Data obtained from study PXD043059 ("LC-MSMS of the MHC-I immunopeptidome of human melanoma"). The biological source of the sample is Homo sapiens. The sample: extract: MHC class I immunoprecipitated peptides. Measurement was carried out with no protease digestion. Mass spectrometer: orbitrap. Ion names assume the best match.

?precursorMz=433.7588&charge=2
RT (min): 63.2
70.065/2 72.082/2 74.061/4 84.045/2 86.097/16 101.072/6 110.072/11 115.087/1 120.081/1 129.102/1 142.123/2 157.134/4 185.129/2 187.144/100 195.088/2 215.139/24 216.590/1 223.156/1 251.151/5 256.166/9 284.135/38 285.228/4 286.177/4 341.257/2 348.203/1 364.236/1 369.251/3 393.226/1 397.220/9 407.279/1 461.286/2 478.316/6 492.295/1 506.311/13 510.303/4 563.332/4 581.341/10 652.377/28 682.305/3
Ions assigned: a(1) (74.061); L/I immonium (86.097); H immonium (110.072); internal-LA-CO (157.134); internal-LA (185.129); a(2) (187.144); internal-HG (195.088); b(2) (215.139); internal-IH-CO (223.156); internal-IH (251.151); internal-LAA (256.166); y(3) (284.135); b(3) (286.177); internal-IIH (364.236); internal-LAAI (369.251); y(4) (397.220); y(5) (510.303); y(6) (581.341); y(7) (652.377)
Proposed peptide: TLAAIIHGA
How sure: near certain
Mods: none | Theoretical neutral mass: 865.5022 Da | Cleavages seen: 5 of 8 | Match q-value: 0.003 | Stretches of unproven order: T1-L2, H7-A9